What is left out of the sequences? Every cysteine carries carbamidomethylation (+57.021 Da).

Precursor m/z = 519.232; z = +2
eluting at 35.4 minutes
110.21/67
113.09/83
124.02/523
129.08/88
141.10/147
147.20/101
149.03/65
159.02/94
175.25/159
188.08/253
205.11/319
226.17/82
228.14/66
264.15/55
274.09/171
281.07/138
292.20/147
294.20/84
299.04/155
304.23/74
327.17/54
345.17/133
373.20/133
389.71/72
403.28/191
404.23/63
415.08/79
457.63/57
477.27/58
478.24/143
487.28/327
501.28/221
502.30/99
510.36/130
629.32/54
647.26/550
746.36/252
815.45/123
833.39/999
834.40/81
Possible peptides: {"GM[Oxidation]SVEDVER": 0.99}
Modified residues: oxidation on M2; Chemical formula: C40H68N12O18S; Residues the ladder does not order: G1-M2, E5-D6
What each peak is:
110.21/67 "n/a"
113.09/83 "n/a"
124.02/523 "n/a"
129.08/88 "n/a"
141.10/147 "n/a"
147.20/101 "n/a"
149.03/65 "n/a"
159.02/94 "n/a"
175.25/159 "y1"
188.08/253 "n/a"
205.11/319 "b2"
226.17/82 "n/a"
228.14/66 "n/a"
264.15/55 "a3"
274.09/171 "b3-H2O"
281.07/138 "n/a"
292.20/147 "b3"
294.20/84 "n/a"
299.04/155 "n/a"
304.23/74 "y2"
327.17/54 "n/a"
345.17/133 "n/a"
373.20/133 "b4-H2O"
389.71/72 "n/a"
403.28/191 "y3"
404.23/63 "y3 M+1"
415.08/79 "n/a"
457.63/57 "n/a"
477.27/58 "n/a"
478.24/143 "n/a"
487.28/327 "n/a"
501.28/221 "y4-NH3"
502.30/99 "n/a"
510.36/130 "p-H2O²⁺"
629.32/54 "y5-H2O"
647.26/550 "y5"
746.36/252 "y6"
815.45/123 "y7-H2O"
833.39/999 "y7"
834.40/81 "y7 M+1"

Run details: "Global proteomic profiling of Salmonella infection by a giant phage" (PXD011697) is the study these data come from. Sample origin: Salmonella phage SPN3US. Protease for the digest: trypsin. What were the spectra measured on? Orbitrap Fusion Lumos. Low-resolution MS/MS; allow 0.5 m/z on fragment masses.